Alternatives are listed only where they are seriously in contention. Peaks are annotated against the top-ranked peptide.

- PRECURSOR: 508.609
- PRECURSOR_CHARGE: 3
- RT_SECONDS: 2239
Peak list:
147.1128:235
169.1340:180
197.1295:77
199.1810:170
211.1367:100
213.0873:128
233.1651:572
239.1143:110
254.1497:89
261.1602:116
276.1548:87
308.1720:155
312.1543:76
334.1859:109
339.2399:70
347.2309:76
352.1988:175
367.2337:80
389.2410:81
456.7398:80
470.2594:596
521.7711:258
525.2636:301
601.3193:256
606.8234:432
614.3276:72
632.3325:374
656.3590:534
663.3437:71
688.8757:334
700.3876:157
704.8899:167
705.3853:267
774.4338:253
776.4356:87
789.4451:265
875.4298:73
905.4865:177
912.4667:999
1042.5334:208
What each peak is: 147.1128 is y1, 276.1548 is y2, 389.2410 is y3, 601.3193 is y5, 700.3876 is y6, 912.4667 is y8, 456.7398 is y8²⁺, 525.2636 is y9²⁺, 632.3325 is y11²⁺, 688.8757 is y12²⁺, 261.1602 is b2, 905.4865 is b8-H2O, 233.1651 is a2, 169.1340 is internal VP-CO, 197.1295 is internal VP, 213.0873 is internal PD, 239.1143 is internal TH, 312.1543 is internal PDV, 334.1859 is internal LTH-H2O, 352.1988 is internal LTH
Peptide call: FLLTHPDVPDIEK (0.99)
Modifications: none; Formula: C71H110N16O21; Explained intensity: 53%; Bond coverage: 9 of 12; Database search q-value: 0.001; Taxon: Arabidopsis thaliana; Measured neutral mass: 1522.805 Da; Peptide ends: one end was not made by the enzyme

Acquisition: The sample derives from Arabidopsis thaliana. The protease used was trypsin.